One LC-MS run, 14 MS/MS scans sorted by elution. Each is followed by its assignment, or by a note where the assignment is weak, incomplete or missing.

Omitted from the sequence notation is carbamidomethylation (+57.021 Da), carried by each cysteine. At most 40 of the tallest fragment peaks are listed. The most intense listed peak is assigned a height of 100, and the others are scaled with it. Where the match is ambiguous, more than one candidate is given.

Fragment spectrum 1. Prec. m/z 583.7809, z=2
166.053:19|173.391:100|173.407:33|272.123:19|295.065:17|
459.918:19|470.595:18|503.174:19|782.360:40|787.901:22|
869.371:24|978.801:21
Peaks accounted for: 782.36 y7, 272.12 b3 +AAE
First choice: AAEIGAQTM(ox)MK
P(correct): 30%
Alternatives: AAEIGAQTMM(ox)K (prob. 30%)

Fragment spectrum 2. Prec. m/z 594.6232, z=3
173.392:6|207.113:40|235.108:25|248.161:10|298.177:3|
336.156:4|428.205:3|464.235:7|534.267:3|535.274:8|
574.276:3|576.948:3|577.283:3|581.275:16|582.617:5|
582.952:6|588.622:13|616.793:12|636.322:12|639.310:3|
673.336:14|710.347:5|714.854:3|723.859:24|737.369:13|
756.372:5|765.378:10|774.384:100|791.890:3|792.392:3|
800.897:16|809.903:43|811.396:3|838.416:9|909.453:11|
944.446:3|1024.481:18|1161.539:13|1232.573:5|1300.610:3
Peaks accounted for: 248.16 y2 +TK, 464.24 y4 +SE, 535.27 y5 +A, 636.32 y6 +T, 737.37 y7 +T, 838.42 y8 +T, 909.45 y9 +A, 1024.48 y10 +D, 1161.54 y11 +H, 581.28 y11++, 1232.57 y12 +A, 616.79 y12++, 673.34 y13++ +L, 723.86 y14++ +T, 774.38 y15++ +T, 809.90 y16++ +A, 235.11 b2 +YA, 336.16 b3 +T, 944.45 b9, 714.85 y14-H2O++, 765.38 y15-H2O++, 800.90 y16-H2O++, 428.21 b8-H2O++, 1300.61 b13-H2O, 207.11 a2, 588.62 precursor-H2O+++
First choice: YATTLAHDATTTASETK
P(correct): 99%
Alternatives: -
Calculated mass: 1780.8479 Da; Backbone bonds with an ion: 14 of 16; Residues whose order the peaks leave open: S14-E15, T16-K17

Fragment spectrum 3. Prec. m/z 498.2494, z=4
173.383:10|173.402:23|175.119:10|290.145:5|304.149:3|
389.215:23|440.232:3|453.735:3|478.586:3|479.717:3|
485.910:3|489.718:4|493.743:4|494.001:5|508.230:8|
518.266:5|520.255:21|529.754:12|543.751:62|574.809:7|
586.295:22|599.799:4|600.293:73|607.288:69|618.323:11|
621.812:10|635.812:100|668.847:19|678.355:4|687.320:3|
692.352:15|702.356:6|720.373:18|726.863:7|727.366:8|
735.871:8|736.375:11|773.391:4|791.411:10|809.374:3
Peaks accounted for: 175.12 y1 +R, 290.15 y2 +D, 389.22 y3 +V, 520.26 y4 +M, 607.29 y5 +S, 304.15 y5++, 720.37 y6 +L, 791.41 y7 +A, 479.72 b8++, 508.23 b9++ +G, 543.75 b10++ +A, 600.29 b11++ +I, 635.81 b12++ +A, 692.35 b13++ +L, 735.87 b14++ +S, 702.36 y6-H2O, 773.39 y7-H2O, 726.86 b14-H2O++, 493.74 precursor-H2O++++, 727.37 b14-H2O++ isotope, 736.38 b14++ isotope
First choice: RADRENSEGAIALSMVDR
P(correct): 99%
Alternatives: -
Calculated mass: 1988.9698 Da; Backbone bonds with an ion: 10 of 17; Residues whose order the peaks leave open: R1-E8

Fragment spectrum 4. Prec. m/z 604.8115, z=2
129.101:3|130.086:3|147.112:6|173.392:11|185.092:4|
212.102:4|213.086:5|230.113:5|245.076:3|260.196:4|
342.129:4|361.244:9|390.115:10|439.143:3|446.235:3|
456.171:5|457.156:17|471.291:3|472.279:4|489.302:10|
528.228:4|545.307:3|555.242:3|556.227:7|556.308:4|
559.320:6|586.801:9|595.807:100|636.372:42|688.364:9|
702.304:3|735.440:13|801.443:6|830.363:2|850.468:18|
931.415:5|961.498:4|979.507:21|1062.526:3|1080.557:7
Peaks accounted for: none made
First choice: no reliable match

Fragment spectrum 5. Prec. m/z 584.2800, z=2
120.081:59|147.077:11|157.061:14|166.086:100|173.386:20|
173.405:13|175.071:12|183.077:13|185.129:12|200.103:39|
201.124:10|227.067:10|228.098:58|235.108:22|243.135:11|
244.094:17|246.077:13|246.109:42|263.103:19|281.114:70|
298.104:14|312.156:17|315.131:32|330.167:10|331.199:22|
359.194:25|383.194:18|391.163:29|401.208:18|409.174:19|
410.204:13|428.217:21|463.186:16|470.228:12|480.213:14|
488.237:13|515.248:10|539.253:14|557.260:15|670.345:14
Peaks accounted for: none made
First choice: unknown

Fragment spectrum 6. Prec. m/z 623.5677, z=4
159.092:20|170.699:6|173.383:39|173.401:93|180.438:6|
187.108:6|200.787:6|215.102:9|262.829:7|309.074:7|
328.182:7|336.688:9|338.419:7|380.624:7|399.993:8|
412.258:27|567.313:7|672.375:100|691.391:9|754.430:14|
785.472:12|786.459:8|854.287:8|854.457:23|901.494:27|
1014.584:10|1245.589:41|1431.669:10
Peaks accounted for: 412.26 y4, 672.38 y6 +PY, 336.69 y6++, 691.39 b7, 854.46 b8 +Y, 1245.59 b11 +FED, 1431.67 b12 +W, 328.18 y6-NH3++, 159.09 Imm-W
First choice: VAQHAIAYFEDWFQIPYPAPK
P(correct): 90%
Alternatives: -
Calculated mass: 2490.2372 Da; Backbone bonds with an ion: 6 of 20; Residues whose order the peaks leave open: V1-A7, F9-D11, F13-I15, P16-Y17, P18-K21

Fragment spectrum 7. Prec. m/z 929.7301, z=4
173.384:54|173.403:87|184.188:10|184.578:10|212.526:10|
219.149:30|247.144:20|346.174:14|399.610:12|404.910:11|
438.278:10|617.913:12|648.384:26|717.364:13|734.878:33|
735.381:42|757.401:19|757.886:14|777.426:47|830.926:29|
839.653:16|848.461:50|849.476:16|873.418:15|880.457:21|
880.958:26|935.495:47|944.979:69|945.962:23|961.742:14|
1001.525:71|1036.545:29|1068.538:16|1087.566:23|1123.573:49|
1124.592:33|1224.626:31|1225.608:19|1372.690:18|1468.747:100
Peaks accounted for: none made
First choice: unassigned

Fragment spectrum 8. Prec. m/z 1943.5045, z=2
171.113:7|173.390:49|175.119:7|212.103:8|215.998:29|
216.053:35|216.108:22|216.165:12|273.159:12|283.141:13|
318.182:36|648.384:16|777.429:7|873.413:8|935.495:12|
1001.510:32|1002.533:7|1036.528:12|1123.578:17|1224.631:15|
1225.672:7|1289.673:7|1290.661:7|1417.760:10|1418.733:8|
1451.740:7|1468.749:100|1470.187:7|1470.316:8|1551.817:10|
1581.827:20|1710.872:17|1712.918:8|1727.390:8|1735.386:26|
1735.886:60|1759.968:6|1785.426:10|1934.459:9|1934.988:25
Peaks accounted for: 175.12 y1 +R, 648.38 y5, 777.43 y6 +E, 935.50 y8 +SA, 1123.58 y10 +ST, 1224.63 y11 +T, 1468.75 y13 +PF, 1581.83 y14 +L, 1710.87 y15 +E, 1735.39 y32++, 171.11 b2 +AV, 318.18 b3 +F, 1036.53 b10, 1289.67 b13 +GPV, 1417.76 b14 +K, 1451.74 y13-NH3, 1290.66 y23-NH3++, 1934.99 precursor-NH3++, 212.10 int PN, 283.14 int PNA, 1735.89 y32++ isotope
First choice: AVFVPNASYSGPVKPSLSQFVELPFTSTSAEFNVLR
P(correct): 90%
Alternatives: -
Calculated mass: 3884.9989 Da; Backbone bonds with an ion: 15 of 35; Residues whose order the peaks leave open: A1-V2, P5-S10, G11-V13, P15-V21, P24-F25, S27-T28, S29-A30, F32-L35

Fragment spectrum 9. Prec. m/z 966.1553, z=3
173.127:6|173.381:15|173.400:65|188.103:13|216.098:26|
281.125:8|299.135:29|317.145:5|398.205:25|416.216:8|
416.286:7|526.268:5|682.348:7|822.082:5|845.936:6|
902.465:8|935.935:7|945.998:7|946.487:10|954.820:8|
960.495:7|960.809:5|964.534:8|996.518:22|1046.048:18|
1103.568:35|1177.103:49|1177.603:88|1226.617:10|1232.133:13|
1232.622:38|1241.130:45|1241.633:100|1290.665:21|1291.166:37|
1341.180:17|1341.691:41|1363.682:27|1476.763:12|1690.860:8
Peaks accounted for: none made
First choice: unknown

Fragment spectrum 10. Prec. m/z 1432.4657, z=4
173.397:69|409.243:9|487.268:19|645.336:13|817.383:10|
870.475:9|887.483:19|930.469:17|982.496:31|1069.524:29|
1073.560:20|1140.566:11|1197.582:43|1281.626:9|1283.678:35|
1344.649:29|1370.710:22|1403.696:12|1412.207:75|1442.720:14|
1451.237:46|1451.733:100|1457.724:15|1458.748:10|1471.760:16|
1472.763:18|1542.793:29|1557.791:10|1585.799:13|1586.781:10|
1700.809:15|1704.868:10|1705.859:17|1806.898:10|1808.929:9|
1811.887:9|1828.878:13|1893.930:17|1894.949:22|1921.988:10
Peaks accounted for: none made
First choice: unknown

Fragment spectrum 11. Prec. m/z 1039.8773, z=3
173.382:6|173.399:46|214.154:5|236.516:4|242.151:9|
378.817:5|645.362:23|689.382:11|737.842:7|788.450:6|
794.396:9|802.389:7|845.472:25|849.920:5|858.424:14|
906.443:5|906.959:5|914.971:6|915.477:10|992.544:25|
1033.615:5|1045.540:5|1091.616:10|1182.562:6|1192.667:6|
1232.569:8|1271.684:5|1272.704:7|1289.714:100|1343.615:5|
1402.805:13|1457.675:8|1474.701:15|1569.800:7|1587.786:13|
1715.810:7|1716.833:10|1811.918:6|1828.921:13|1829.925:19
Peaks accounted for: 689.38 y6, 788.45 y7 +V, 845.47 y8 +G, 992.54 y9 +F, 1091.62 y10 +V, 1192.67 y11 +T, 1289.71 y12 +P, 645.36 y12++, 1402.81 y13 +L, 1474.70 b13, 737.84 b13++, 1587.79 b14 +I, 794.40 b14++, 1715.81 b15 +Q, 858.42 b15++, 1828.92 b16 +L, 914.97 b16++, 1271.68 y12-H2O, 1272.70 y12-NH3, 1343.62 b12-H2O, 849.92 b15-NH3++, 1811.92 b16-NH3, 906.44 b16-NH3++, 214.15 int IQ-CO, 242.15 int IQ, 915.48 b16++ isotope, 1829.93 b16 isotope
First choice: EMGDSYLSVEHLLIQLPTVFGVTAEQIK
P(correct): 90%
Alternatives: -
Calculated mass: 3116.6104 Da; Backbone bonds with an ion: 10 of 27; Residues whose order the peaks leave open: E1-L13, T23-K28

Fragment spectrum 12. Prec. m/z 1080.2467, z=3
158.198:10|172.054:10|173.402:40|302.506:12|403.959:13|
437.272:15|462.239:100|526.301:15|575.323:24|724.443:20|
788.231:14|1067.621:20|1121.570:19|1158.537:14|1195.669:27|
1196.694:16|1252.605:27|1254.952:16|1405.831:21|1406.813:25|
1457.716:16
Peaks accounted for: none made
First choice: unidentified

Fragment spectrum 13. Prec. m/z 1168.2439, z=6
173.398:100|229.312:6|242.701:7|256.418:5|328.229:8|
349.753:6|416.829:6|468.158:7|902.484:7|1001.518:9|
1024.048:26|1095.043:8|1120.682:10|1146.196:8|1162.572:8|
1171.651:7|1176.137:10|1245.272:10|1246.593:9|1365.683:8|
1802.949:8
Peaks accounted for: none made
First choice: not identified

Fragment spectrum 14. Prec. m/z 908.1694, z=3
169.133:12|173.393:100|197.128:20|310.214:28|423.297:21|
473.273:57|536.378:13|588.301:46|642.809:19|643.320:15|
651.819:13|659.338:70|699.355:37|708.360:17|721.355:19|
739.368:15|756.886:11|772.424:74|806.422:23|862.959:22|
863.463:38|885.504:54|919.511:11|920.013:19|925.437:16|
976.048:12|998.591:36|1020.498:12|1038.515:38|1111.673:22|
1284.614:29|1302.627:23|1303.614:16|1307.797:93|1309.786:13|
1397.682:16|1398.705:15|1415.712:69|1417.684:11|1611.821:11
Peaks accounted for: 473.27 y5, 588.30 y6 +D, 659.34 y7 +A, 772.42 y8 +L, 885.50 y9 +L, 998.59 y10 +L, 1111.67 y11 +I, 1307.80 y13 +PV, 739.37 b7, 925.44 b9 +EG, 1038.52 b10 +I, 1302.63 b12 +YT, 1415.71 b13 +L, 1611.82 b15 +PV, 721.36 b7-H2O, 1020.50 b10-H2O, 1284.61 b12-H2O, 169.13 int PV-CO, 197.13 int PV, 310.21 int LPV, 423.30 int LPVI
First choice: PEGQDLVEGIYTLPVILLLADPTAGK
P(correct): 40%
Alternatives: EPGQDLVEGIYTLPVILLLADPTAGK (prob. 35%)

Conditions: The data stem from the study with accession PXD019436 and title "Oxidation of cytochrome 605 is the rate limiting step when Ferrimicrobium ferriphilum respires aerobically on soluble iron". The sample derives from Ferrimicrobium acidiphilum DSM 19497. Protein digestion was performed with trypsin. Note that the data were acquired on Orbitrap Fusion with HCD fragmentation.